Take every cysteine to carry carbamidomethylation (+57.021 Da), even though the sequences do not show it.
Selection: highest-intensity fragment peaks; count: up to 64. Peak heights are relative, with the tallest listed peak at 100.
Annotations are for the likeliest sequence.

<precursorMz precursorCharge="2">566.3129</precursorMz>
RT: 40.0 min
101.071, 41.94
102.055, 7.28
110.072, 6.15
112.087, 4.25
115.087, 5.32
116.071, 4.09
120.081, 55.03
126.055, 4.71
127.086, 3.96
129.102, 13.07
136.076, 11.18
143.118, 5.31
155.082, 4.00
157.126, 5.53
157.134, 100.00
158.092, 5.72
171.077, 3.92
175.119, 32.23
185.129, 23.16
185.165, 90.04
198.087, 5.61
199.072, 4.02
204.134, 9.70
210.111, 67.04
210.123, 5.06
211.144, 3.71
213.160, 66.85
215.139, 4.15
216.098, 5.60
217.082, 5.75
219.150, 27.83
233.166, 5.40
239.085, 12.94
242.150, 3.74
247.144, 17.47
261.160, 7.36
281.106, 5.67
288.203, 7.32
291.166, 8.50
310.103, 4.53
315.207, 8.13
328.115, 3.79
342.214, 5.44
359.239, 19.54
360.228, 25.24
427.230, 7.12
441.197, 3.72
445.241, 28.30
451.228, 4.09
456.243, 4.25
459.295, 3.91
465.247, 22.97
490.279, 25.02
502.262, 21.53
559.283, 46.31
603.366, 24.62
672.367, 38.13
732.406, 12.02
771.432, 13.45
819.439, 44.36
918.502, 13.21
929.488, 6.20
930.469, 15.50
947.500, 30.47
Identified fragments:
| m/z | ion |
|---|---|
| 175.119 | y1 |
| 288.203 | y2 |
| 359.239 | y3 |
| 490.279 | y4 |
| 603.366 | y5 |
| 732.406 | y6 |
| 819.439 | y7 |
| 947.500 | y8 |
| 185.129 | b2 |
| 158.092 | y1-17 |
| 342.214 | y3-17 |
| 929.488 | y8-18 |
| 930.469 | y8-17 |
| 465.247 | y8-18(2+) |
| 157.134 | a2 |
| 101.071 | imm(Q) |
| 102.055 | imm(E) |
| 112.087 | imm(R-17) |
What it could be:
1. AIQSELMALR (0.99)
Formula: C48H86N14O15S
Monoisotopic mass: 1130.6118 Da
Precursor mass error: -0.5 ppm
Backbone bonds with an ion: 8 of 9
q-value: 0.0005
Observed mass: 1130.611 Da
Another precursor seems to contribute: VIFVLGGPGSGK [z=2] - y2 204.134, b2 213.160, y3 291.166, b3 360.228, y5 445.241, b4 459.295, y6 502.262, y7 559.283, y8 672.367, y9 771.432, y10 918.502

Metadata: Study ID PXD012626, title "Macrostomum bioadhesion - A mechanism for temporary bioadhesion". The sample material stems from Macrostomum lignano. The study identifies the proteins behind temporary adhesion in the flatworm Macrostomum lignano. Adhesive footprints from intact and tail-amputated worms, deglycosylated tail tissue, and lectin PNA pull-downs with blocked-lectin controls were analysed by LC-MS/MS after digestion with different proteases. Recorded for this sample: strain: DV1. enzyme=trypsin. The spectra come from Q Exactive, and fragmentation was by HCD.